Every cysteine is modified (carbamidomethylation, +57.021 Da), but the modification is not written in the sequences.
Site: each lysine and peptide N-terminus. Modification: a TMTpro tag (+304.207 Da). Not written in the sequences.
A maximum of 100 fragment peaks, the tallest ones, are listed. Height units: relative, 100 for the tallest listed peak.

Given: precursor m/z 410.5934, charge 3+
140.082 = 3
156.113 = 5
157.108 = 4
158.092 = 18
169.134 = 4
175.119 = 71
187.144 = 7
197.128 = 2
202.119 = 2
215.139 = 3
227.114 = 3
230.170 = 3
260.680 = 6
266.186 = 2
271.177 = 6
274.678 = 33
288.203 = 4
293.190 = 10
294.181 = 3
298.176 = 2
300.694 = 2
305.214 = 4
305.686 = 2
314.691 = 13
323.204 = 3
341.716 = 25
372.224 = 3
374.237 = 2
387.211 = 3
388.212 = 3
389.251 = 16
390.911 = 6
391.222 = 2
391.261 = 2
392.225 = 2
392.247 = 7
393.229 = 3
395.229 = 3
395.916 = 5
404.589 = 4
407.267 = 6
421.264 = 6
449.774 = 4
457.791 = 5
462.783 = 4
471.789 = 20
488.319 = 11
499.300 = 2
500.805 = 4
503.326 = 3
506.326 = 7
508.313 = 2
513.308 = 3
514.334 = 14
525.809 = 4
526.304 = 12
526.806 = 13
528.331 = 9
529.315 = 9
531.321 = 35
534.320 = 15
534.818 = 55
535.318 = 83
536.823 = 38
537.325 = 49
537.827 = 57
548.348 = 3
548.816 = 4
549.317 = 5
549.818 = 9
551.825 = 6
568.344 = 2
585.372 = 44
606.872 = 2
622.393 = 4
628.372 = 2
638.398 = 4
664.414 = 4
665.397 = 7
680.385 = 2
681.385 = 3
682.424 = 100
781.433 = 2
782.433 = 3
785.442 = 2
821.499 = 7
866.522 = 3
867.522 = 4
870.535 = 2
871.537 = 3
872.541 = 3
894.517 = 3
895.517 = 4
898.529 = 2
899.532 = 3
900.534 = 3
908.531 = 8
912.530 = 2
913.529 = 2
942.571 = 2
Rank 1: SRPPVTLR
ID confidence: confident, 99%
PTMs: only the fixed ones | Formula: C48[13C]7H97N15[15N]2O14 | Precursor mass error: +0.6 ppm | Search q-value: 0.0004 | Neutral mass: 1228.758 Da | Termini: one end was not made by the enzyme | Order not fixed by the main ion series: none
Peak assignments:
682.424	y6
175.119	y1
585.372	y5
531.321	b2-NH3
274.678	b2 2+
341.716	y6 2+
471.789	b6 2+
158.092	y1-NH3
389.251	y3
314.691	b3-NH3 2+
488.319	y4
293.190	y5 2+
528.331	b7 2+
392.247	b1
665.397	y6-NH3
187.144	int. TL-CO
821.499	y7-NH3
271.177	y2-NH3
421.264	b5 2+
462.783	b6-H2O 2+
305.214	tag ion
404.589	precursor-H2O 3+
169.134	int. PV-CO
288.203	y2
664.414	y6-H2O
157.108	y1-H2O
372.224	y3-NH3
215.139	int. TL
294.181	int. PPV
548.348	b2
395.229	int. PPVT
323.204	b3 2+
197.128	int. PV
508.313	int. PPVTL
942.571	b6
298.176	int. PVT
568.344	y5-NH3
628.372	b3-NH3

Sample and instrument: Sample source (organism): Mus musculus. Conditions of this sample: extract: streptavidin-enriched biotinylated proteins; fraction: fraction 11. The digest was prepared with trypsin. Peptides were fragmented with HCD.